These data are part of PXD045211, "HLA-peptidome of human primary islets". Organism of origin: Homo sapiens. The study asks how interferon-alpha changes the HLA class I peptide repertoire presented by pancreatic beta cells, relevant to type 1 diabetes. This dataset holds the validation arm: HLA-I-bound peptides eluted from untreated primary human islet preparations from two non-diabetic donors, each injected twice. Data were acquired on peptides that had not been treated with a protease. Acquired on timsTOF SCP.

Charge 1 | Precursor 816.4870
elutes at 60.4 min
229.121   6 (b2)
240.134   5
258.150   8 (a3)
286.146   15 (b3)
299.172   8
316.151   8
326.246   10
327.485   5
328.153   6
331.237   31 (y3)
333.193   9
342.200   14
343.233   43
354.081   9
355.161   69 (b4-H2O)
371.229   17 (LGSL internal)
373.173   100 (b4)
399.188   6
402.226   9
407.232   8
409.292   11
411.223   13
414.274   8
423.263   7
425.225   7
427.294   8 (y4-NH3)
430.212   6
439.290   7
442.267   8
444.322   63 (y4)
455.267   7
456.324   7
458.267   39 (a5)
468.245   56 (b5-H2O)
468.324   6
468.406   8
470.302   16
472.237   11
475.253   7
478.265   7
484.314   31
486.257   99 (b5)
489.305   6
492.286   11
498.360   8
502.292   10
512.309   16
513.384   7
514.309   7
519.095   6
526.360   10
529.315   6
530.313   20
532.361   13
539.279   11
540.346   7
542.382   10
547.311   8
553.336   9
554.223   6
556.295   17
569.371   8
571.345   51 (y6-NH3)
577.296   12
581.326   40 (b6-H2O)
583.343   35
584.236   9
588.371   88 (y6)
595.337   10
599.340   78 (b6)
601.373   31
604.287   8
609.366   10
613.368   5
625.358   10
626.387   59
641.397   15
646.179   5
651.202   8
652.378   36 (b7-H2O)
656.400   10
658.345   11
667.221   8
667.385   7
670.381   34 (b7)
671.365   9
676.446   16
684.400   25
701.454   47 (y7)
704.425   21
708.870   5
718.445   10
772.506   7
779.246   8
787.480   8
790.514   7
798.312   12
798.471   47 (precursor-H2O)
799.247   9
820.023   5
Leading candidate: DLGSLLAK - 99%
Modified residues: none
Cleavages seen: 7 of 7
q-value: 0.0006
Source protein: Protein FAM149A (FAM149A, A5PLN7)
Residues: 7-14